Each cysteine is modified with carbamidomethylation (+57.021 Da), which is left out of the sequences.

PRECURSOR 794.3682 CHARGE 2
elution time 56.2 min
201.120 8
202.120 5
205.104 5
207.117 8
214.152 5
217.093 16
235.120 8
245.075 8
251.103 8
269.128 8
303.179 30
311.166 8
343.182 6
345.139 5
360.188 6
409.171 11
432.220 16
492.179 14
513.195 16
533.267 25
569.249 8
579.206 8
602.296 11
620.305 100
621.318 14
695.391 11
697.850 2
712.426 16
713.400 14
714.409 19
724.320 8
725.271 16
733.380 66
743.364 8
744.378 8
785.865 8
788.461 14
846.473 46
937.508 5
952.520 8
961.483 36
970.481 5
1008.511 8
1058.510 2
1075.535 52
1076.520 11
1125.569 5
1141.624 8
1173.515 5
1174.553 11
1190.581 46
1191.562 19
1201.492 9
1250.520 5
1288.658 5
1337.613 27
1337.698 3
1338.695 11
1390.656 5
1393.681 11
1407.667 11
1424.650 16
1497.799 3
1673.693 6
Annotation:
  303.18 y2 +QR
  432.22 y3 +E
  533.27 y4 +T
  620.31 y5 +S
  733.38 y6 +L
  846.47 y7 +L
  961.48 y8 +D
  1075.54 y9 +N
  1190.58 y10 +D
  1337.61 y11 +F
  1424.65 y12 +S
  251.10 b2 +YS
  513.20 b4 +FD
  602.30 y5-H2O
  1058.51 y9-NH3
  1173.52 y10-NH3
  785.87 parent-NH3 2+
Possible identities: {"YSFDNDLLSTEQR": "99%"}
Modified residues: none
Molecular formula: C68H102N18O26
Calculated monoisotopic mass: 1586.7213 Da
Backbone bonds with an ion: 11 of 12
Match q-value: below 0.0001
Precursor neutral mass: 1586.722 Da
Residues whose order the peaks leave open: Q12-R13

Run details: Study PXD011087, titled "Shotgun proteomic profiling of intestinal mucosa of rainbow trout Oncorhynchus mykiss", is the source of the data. The sample was sourced from Oncorhynchus mykiss. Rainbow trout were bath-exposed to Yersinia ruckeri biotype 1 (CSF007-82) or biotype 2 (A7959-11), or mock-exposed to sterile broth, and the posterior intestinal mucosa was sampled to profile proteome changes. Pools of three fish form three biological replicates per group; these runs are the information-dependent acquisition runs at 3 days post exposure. Sample details: material: posterior intestinal mucosa; treatment: Yersinia ruckeri biotype 2 (A7959-11) bath exposure; time: 3 days post exposure; extract: FASP tryptic digest. Cleaved with trypsin. Source instrument: TripleTOF 5600.